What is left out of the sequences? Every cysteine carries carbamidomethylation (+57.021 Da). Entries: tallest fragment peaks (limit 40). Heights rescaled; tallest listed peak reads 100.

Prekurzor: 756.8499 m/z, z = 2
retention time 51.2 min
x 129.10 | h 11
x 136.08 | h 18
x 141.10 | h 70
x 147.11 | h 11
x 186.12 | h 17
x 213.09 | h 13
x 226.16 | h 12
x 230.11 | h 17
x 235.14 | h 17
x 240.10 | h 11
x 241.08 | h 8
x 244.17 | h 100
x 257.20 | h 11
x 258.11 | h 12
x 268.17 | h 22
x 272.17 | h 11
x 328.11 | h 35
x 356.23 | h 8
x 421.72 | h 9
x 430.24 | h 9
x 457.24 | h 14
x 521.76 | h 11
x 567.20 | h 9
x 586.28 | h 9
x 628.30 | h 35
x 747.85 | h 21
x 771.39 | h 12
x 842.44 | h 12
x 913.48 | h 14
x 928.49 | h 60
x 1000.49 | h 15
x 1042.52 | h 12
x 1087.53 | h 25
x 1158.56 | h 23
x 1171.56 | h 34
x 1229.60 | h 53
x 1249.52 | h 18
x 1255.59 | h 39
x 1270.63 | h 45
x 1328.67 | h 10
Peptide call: QEPDDPSSQVSAPR
Match confidence: 0.90
Precursor mass error: +0.0 ppm; Share of listed intensity explained: 32%; Bond coverage: 5 of 13; Taxon: Gallus gallus; Residues the ladder does not order: Q1-E2, P6-V10, S11-A12, P13-R14
Marked peaks:
- 272.17: y2
- 430.24: y4
- 928.49: y9
- 1158.56: y11
- 1255.59: y12
- 628.30: y12 2+
- 258.11: b2
- 240.10: b2-H2O
- 241.08: b2-NH3
- 567.20: b5-H2O
- 230.11: a2
- 747.85: precursor-H2O 2+
- 328.11: int PDD

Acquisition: Digest: trypsin. Mass spectrometer Q Exactive, fragmentation HCD.